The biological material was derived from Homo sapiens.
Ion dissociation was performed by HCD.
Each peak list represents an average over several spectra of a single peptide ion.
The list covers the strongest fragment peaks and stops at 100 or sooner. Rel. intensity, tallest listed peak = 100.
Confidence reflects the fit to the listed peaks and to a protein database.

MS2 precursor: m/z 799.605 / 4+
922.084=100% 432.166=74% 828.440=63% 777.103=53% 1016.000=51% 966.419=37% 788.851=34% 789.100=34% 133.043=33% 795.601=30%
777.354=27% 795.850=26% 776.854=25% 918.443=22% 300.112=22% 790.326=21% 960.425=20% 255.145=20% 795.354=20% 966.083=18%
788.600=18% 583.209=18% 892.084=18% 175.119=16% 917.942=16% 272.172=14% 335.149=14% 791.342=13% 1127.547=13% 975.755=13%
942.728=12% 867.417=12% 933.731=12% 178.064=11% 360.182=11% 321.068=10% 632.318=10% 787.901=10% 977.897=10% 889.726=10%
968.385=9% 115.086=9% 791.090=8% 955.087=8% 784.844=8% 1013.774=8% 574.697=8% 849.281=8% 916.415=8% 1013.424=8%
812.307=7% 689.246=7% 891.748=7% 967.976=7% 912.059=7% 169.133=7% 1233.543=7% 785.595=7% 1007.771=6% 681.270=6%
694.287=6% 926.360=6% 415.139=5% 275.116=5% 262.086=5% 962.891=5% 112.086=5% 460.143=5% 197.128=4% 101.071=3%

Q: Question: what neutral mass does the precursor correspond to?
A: In daltons, 3194.391, from (m/z − 1.00728) × 4.

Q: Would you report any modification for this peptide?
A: Yes. Present: carbamidomethylation on C1, carbamidomethylation on C5, carbamidomethylation on C6, carbamidomethylation on C7, carbamidomethylation on C12, carbamidomethylation on C17 and carbamidomethylation on C22.

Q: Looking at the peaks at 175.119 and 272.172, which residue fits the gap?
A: Peak-to-peak difference 97.053; matches proline (P), residue mass 97.053.

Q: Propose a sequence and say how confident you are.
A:
- C[Carbamidomethyl]RDPC[Carbamidomethyl]C[Carbamidomethyl]C[Carbamidomethyl]RPVTC[Carbamidomethyl]QTTVC[Carbamidomethyl]RPVTC[Carbamidomethyl]VPR (confidence 0.99)

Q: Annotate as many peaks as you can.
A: 101.07 = immonium Q, 112.09 = immonium R-NH3, 133.04 = a1, 169.13 = PV-CO internal, 175.12 = y1, 197.13 = PV internal, 255.15 = y2-NH3, 262.09 = TC[Carbamidomethyl] internal, 272.17 = y2, 300.11 = b2-NH3, 321.07 = C[Carbamidomethyl]C[Carbamidomethyl] internal, 415.14 = b3-NH3, 432.17 = b3, 574.70 = b8-NH3++, 583.21 = b8++, 632.32 = y5, 681.27 = b10++, 689.25 = b5, 795.35 = precursor-NH3++++, 795.60 = precursor-NH3++++ isotope, 795.85 = precursor-NH3++++ 2nd isotope, 828.44 = y7, 849.28 = b6, 867.42 = y14++, 889.73 = y21+++, 917.94 = y15++, 918.44 = y15++ isotope, 922.08 = y22+++, 926.36 = b14++, 960.43 = y23+++, 1007.77 = b24+++, 1016.00 = y17++, 1127.55 = y9-NH3